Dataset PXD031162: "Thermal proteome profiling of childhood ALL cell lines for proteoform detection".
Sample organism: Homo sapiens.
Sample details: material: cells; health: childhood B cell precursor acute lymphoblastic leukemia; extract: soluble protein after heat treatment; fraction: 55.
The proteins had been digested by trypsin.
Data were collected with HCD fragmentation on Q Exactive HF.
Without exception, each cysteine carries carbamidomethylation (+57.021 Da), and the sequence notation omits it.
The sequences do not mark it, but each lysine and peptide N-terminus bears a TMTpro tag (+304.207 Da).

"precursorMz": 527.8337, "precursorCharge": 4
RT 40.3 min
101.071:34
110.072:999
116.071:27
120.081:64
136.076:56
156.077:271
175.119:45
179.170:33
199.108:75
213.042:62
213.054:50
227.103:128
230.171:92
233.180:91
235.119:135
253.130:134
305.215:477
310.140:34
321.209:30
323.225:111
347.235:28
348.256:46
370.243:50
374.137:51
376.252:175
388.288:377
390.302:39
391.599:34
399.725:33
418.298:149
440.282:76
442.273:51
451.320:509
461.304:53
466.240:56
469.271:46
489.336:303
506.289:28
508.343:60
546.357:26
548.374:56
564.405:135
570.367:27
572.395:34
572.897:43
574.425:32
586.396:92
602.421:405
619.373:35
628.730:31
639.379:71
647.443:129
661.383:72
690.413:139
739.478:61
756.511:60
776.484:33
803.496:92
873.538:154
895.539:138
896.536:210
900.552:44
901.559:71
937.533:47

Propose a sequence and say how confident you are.
ALLHKPEM[+15.9949]IK
Certainty: 99%

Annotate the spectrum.
  110.072 immonium H
  305.215 tag ion
  348.256 a1
  370.243 b4++
  374.137 internal PEM[+15.9949]
  376.252 b1
  451.320 y1
  469.271 y5++
  489.336 b2
  564.405 y2
  574.425 a3
  586.396 b5++
  602.421 b3
  647.443 y3-CH4SO
  739.478 b4
  776.484 y4-CH4SO
  873.538 y5-CH4SO
  937.533 y5